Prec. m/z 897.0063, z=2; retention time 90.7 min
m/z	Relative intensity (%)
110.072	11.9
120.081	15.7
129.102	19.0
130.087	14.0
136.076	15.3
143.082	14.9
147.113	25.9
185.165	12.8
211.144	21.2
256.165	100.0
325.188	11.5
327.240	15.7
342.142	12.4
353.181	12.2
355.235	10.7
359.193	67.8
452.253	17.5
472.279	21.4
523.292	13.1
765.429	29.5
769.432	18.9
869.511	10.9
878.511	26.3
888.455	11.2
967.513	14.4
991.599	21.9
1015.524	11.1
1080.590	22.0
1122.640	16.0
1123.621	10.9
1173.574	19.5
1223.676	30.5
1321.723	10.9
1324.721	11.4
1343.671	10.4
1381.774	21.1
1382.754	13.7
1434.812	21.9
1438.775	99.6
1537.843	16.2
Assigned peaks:
110.07	imm. H
129.10	y1-H2O
130.09	y1-NH3
143.08	b2
147.11	y1
211.14	int. LP
256.17	b3
327.24	a4
355.24	b4
359.19	y3
472.28	y4
765.43	y7
769.43	y15^2
878.51	y8
991.60	y9
1122.64	y10
1223.68	y11
1321.72	b14
1324.72	y12
1381.77	y13
1434.81	b15
1438.78	y14
1537.84	y15
Suggested sequence: AALVGGTTMIIGHVLPDK
Reliability: near certain
Modifications: none
Theoretical neutral mass: 1791.9917 Da
Intensity explained: 73%
Backbone bonds with an ion: 13 of 17
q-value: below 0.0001
Protein: Dihydropyrimidinase-related protein 5 (Dpysl5, Q9EQF6)

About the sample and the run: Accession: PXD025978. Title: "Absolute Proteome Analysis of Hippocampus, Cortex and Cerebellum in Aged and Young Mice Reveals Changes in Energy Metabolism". Origin (species): Mus musculus. Experimental condition: strain: C57BL/10J; extract: SDS lysate, MED FASP LysC and trypsin digest. Proteolysis: trypsin. The mass spectrometer used was Q Exactive HF, with HCD as the fragmentation method.